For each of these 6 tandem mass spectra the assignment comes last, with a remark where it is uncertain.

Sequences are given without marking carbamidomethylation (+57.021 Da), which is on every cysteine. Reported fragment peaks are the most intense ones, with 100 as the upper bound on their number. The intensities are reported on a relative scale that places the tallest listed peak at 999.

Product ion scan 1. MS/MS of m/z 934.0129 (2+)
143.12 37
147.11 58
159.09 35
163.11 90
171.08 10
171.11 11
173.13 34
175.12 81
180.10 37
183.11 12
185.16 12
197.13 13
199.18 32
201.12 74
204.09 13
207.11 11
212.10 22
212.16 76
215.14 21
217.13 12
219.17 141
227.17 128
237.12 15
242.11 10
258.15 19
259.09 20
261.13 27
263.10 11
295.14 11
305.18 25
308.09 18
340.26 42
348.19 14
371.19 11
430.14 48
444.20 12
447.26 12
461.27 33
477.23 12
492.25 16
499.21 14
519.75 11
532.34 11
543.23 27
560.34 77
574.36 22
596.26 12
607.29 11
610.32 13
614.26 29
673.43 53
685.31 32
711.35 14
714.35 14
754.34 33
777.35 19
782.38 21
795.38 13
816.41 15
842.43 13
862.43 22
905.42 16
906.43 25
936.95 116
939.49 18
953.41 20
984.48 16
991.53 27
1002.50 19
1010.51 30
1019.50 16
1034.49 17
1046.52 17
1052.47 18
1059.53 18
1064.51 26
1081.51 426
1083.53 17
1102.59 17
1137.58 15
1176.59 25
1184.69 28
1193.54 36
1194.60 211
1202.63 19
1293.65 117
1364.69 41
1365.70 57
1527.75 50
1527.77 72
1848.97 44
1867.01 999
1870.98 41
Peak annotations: 147.11: y1, 199.18: a2, 201.12: y2-NH3, 227.17: b2, 305.18: y3, 340.26: b3, 348.19: int. IYA, 447.26: int. IYAV, 461.27: int. LIYA, 499.21: y5, 574.36: b5, 673.43: b6, 711.35: y7, 984.48: y10, 1064.51: y11-NH3, 1081.51: y11, 1176.59: y12-H2O, 1194.60: y12, 1293.65: y13, 1364.69: y14, 1527.77: y15, 1867.01: p
Matches:
1. LLIYAVLPTGDVIGDSAK, carrying a sodium ion in place of a proton (+21.982 Da) at an undetermined site	fairly high
Source protein: Alpha-2-macroglobulin (A2M, P01023)
Precursor neutral mass: 1866.011 Da

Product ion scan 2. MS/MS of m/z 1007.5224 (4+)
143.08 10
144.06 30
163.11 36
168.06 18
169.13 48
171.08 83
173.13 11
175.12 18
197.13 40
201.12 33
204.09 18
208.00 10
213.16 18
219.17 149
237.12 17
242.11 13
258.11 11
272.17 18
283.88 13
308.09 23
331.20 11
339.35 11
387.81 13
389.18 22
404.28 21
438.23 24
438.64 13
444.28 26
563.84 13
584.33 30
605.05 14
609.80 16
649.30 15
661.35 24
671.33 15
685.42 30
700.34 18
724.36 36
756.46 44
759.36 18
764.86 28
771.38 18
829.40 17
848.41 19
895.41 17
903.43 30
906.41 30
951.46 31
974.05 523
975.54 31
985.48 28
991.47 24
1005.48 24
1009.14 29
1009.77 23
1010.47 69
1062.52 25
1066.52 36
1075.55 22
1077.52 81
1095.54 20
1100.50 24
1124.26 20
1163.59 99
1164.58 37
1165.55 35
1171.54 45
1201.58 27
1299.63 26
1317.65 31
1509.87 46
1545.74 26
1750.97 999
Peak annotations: 163.11: y4^3, 169.13: int. VP-CO, 173.13: int. VT-CO, 197.13: int. VP, 201.12: int. VT, 242.11: int. PGS, 331.20: y3, 438.23: int. PVPGS, 584.33: y17^3, 609.80: b10^2, 685.42: y6, 756.46: y7, 764.86: b13-NH3^2, 974.05: y19^2, 991.47: b17^2, 1299.63: b11-H2O, 1317.65: b11, 1509.87: y14, 1545.74: b13, 1750.97: y17
Matches:
1. FLPREEGPYEVEVTYDGVPVPGSPFPLEAVAPTK[+28.0313]PSK	very low
Precursor neutral mass: 4026.060 Da

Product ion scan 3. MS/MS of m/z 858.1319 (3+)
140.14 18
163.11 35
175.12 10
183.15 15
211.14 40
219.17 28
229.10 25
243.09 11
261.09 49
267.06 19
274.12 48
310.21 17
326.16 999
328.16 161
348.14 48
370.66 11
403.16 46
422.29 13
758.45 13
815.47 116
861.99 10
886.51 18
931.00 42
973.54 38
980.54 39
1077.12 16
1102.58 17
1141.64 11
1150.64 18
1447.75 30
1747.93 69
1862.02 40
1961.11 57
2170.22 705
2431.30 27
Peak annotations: 175.12: y1, 183.15: int. PI-CO, 211.14: int. PI, 261.09: int. ME, 274.12: b3, 310.21: int. PIV, 403.16: b4, 758.45: y7, 815.47: y8, 886.51: y9, 931.00: y18^2, 973.54: y10, 980.54: y19^2, 1102.58: y11, 1447.75: y14, 1747.93: y17, 2170.22: y21
Matches:
1. AAMEPIVISAK[+14.0157]TMLESAGGLIQTAR	fairly high
Calculated monoisotopic mass: 2571.3764 Da
Explained intensity: 46%
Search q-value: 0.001
Source protein: Talin-1 (TLN1, Q9Y490)
Precursor neutral mass: 2571.374 Da

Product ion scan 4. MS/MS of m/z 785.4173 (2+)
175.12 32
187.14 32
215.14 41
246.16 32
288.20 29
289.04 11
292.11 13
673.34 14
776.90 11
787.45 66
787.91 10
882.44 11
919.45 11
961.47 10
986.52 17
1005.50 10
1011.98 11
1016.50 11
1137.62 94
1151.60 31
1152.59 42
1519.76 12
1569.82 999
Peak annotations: 175.12: y1, 288.20: y2, 776.90: p-NH3^2, 882.44: y8, 1137.62: y10, 1569.82: p
Matches:
1. FLGDK[+28.0313]VTSYGGELR	low
Precursor neutral mass: 1568.820 Da

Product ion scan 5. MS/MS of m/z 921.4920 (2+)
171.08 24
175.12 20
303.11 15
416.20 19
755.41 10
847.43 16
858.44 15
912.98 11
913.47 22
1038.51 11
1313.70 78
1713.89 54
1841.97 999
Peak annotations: 303.11: b3, 416.20: b4, 755.41: b13^2, 912.98: p-NH3^2, 1313.70: y11, 1841.97: p
Matches:
1. AACLLPK[+14.0157]LDELRDEGK	very low
2. AACLLPKLDE[+14.0157]LRDEGK	very low
3. AACLLPKLD[+14.0157]ELRDEGK	very low
4. AACLLPKLDELRD[+14.0157]EGK	very low
Precursor neutral mass: 1840.969 Da

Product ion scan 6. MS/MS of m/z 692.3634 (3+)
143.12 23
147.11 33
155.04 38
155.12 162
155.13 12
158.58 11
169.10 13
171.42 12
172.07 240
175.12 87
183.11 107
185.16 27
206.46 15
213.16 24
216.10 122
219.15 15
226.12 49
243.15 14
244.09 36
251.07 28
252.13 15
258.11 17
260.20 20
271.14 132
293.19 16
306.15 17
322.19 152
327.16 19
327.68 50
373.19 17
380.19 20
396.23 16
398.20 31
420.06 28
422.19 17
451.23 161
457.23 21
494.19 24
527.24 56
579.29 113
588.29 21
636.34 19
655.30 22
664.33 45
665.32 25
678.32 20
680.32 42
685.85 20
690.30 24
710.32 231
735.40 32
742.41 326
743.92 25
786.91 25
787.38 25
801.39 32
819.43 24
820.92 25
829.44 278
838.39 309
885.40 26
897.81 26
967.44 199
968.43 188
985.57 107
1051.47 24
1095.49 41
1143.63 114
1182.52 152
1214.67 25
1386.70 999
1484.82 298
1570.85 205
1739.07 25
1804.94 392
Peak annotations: 147.11: y1, 155.04: b2-NH3, 172.07: b2, 243.15: a3, 260.20: y2, 271.14: b3, 327.16: int. AGTP, 398.20: int. PTAAG, 742.41: y15^2, 820.92: y17-NH3^2, 829.44: y17^2, 985.57: y9, 1143.63: y11, 1214.67: y12, 1804.94: y18
Matches:
1. GNVFSSPTAAGTPNK[+14.0157]E[+14.0157]TAGLK	medium
Precursor neutral mass: 2074.068 Da

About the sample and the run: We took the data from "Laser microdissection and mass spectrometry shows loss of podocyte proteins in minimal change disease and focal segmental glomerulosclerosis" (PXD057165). Taxon: Homo sapiens. Proteins were cut into peptides with trypsin. Data acquired on Q Exactive.